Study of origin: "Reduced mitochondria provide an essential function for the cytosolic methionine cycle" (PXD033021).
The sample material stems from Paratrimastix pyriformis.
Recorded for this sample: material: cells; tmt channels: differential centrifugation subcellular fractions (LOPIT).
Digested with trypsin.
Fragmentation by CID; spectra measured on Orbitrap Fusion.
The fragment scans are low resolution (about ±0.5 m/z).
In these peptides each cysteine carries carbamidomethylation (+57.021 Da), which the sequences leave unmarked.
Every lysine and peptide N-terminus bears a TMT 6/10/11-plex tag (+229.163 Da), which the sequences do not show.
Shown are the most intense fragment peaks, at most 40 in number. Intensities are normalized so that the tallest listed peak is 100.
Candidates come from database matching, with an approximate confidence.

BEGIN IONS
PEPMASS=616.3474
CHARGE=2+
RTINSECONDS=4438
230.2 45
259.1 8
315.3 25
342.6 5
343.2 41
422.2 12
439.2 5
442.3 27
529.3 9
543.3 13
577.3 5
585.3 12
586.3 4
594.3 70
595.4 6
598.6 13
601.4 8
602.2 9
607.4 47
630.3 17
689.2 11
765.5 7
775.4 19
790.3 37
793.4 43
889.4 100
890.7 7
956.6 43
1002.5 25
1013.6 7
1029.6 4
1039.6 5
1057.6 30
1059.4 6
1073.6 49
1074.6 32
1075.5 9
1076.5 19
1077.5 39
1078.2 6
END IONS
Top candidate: IVTSYYTR
How sure: secure, 99%
Modifications: only the fixed ones
Formula: C54[13C]4H91N12[15N]O16
Calculated mass: 1230.6811 Da
Bonds covered: 7 of 7
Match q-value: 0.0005
Species: Paratrimastix pyriformis
Observed mass: 1230.680 Da
Peak assignments: 439.2 y3, 602.2 y4, 689.2 y5, 790.3 y6, 889.4 y7, 343.2 b1, 442.3 b2, 543.3 b3, 630.3 b4, 793.4 b5, 956.6 b6, 1057.6 b7, 259.1 y2-NH3, 422.2 y3-NH3, 775.4 b5-H2O, 1039.6 b7-H2O, 315.3 a1, 765.5 a5, 1029.6 a7, 607.4 precursor-H2O++